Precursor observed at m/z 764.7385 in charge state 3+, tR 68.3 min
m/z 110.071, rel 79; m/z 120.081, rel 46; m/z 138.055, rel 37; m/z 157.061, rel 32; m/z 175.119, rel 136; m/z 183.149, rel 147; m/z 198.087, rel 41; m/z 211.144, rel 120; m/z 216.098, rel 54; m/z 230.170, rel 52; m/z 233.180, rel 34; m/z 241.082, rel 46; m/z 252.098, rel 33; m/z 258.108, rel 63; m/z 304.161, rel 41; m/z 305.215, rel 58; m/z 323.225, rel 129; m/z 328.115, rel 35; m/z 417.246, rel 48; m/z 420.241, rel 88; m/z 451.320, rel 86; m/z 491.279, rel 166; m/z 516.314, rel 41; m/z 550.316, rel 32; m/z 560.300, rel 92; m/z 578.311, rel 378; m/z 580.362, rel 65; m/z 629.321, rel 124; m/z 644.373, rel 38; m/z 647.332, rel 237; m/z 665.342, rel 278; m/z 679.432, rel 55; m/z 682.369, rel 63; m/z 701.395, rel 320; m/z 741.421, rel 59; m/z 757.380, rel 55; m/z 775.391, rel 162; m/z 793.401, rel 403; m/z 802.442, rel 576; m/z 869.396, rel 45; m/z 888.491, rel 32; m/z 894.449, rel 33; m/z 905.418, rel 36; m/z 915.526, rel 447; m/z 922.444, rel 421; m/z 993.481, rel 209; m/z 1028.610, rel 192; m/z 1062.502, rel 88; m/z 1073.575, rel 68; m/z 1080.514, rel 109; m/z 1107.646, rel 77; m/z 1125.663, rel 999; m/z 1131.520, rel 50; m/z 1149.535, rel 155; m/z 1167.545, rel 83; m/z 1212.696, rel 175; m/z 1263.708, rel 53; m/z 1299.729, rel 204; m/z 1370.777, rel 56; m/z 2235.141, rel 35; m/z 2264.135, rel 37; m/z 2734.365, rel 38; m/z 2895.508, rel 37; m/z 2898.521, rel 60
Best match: [TMTpro]-DASSQEASSPLLTGQVLER (confident)
Modified residues: a TMTpro tag on the N-terminus | Calculated mass: 2291.1930 Da | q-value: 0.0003 | Organism: Rattus norvegicus | Precursor neutral mass: 2291.194 Da | Order taken from the database: none
Annotation: [(175.119, "y1"), (183.149, "int. PL-CO"), (198.087, "int. SQ-H2O"), (211.144, "int. PL"), (216.098, "int. SQ"), (258.108, "int. QE"), (304.161, "y2"), (305.215, "cleaved tag"), (417.246, "y3"), (420.241, "b1"), (491.279, "b2"), (516.314, "y4"), (550.316, "a3"), (560.300, "b3-H2O"), (578.311, "b3"), (644.373, "y5"), (647.332, "b4-H2O"), (665.342, "b4"), (701.395, "y6"), (775.391, "b5-H2O"), (793.401, "b5"), (802.442, "y7"), (894.449, "a6"), (905.418, "b6-NH3"), (915.526, "y8"), (922.444, "b6"), (993.481, "b7"), (1028.610, "y9"), (1062.502, "b8-H2O"), (1080.514, "b8"), (1107.646, "y10-H2O"), (1125.663, "y10"), (1149.535, "b9-H2O"), (1167.545, "b9"), (1212.696, "y11"), (1299.729, "y12")]

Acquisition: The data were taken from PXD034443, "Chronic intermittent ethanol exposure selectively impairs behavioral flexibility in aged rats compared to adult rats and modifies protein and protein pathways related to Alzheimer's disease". This one is from Rattus norvegicus. The sample: material: hippocampus; time: aged (70 weeks old at start); tmt mix: ethanol gavage and water gavage rats; fraction: 15. Digestion was done with trypsin. The experiment used Q Exactive HF as its mass spectrometer.